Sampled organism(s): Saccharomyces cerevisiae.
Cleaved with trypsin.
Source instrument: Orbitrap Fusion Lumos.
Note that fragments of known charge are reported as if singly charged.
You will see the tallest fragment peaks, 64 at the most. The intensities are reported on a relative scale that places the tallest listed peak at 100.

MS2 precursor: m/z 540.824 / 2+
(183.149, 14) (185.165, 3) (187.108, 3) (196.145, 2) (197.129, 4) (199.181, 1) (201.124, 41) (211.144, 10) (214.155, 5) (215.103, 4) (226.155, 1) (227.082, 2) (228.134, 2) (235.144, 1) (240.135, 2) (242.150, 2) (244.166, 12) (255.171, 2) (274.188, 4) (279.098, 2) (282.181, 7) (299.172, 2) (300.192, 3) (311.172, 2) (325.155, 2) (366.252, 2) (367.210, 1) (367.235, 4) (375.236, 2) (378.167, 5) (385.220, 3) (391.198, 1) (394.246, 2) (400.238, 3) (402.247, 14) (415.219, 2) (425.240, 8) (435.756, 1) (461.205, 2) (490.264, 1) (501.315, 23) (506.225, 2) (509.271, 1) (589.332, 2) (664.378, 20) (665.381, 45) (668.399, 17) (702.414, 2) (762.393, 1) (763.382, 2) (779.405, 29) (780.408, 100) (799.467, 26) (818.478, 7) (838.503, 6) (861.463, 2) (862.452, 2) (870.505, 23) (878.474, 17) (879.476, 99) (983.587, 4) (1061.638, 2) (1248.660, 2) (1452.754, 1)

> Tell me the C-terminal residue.
Arginine, written R.

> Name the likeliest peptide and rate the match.
PIAPLVDSLR
How sure: 0.99

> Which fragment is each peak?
[(183.149, "a2"), (211.144, "b2"), (282.181, "b3"), (375.236, "y3"), (400.238, "y7(2+)"), (435.756, "y8(2+)"), (490.264, "y4"), (589.332, "y5"), (702.414, "y6"), (799.467, "y7"), (870.505, "y8"), (983.587, "y9")]